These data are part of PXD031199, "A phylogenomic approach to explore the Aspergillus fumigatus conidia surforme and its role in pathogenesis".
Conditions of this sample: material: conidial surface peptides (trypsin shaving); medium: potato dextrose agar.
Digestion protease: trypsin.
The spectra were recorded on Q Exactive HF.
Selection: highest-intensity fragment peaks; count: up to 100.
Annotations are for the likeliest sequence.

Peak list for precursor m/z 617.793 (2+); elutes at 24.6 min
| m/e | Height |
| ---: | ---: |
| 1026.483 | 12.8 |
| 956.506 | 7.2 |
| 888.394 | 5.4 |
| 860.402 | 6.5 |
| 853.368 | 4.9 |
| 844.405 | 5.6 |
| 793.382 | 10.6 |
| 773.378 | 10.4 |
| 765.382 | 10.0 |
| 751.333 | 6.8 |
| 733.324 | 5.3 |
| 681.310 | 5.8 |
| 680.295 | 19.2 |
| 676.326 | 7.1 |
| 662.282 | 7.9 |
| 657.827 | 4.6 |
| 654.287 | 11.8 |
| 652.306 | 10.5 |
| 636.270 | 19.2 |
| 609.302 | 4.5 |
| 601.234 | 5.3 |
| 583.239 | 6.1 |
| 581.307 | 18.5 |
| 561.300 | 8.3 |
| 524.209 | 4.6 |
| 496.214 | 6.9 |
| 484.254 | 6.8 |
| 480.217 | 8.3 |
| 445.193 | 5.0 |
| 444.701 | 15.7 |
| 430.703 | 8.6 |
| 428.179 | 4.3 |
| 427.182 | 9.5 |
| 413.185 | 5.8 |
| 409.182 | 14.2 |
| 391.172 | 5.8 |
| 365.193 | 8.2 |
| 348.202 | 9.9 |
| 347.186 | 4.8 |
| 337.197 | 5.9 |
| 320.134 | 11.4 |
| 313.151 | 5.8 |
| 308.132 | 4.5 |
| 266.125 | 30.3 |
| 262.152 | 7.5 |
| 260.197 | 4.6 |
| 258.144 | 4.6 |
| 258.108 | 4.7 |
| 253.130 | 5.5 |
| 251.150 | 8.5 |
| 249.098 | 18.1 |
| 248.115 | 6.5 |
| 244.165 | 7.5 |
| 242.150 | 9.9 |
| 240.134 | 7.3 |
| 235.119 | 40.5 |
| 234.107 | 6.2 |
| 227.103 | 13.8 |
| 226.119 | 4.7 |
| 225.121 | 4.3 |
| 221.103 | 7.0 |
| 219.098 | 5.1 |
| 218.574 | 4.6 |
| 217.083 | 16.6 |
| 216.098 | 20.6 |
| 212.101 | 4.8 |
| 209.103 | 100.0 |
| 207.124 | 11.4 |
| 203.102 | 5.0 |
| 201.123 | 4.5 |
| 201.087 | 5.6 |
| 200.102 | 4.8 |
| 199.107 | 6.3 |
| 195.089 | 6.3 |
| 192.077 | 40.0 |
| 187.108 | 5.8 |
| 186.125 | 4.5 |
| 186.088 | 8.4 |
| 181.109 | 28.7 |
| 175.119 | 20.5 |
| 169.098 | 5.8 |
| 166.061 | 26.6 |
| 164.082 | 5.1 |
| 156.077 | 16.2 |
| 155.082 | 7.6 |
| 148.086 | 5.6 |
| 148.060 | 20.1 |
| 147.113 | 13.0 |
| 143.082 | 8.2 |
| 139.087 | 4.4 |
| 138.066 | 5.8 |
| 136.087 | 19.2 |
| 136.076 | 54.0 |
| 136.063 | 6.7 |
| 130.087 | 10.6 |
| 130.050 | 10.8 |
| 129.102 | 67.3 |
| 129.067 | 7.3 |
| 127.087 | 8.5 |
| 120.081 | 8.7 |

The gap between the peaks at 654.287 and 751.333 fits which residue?
With a residue mass of 97.053, proline (P) matches the gap of 97.046.

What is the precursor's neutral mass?
Subtract 1.00728 from the m/z and multiply the result by 2: 1233.571 Da.

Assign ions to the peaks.
234.107 = y2 +QS; 347.186 = y3 +I; 484.254 = y4 +H; 581.307 = y5 +P; 1026.483 = y10; 209.103 = b2 +AH; 266.125 = b3 +G; 365.193 = b4 +V; 480.217 = b5 +D; 654.287 = b7 +SS; 751.333 = b8 +P; 888.394 = b9 +H; 444.701 = b9(2+); 216.098 = y2-18; 217.083 = y2-17; 853.368 = y8-17; 427.182 = y8-17(2+); 248.115 = b3-18; 636.270 = b7-18; 733.324 = b8-18; 181.109 = a2; 337.197 = a4; 860.402 = a9; 348.202 = int(PHI); 409.182 = int(HGVD)

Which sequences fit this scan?
- AHGVDSSPHIQS (confident)

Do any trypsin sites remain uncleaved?
None.

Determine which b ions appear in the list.
b2, b3, b4, b5, b7, b8 and b9.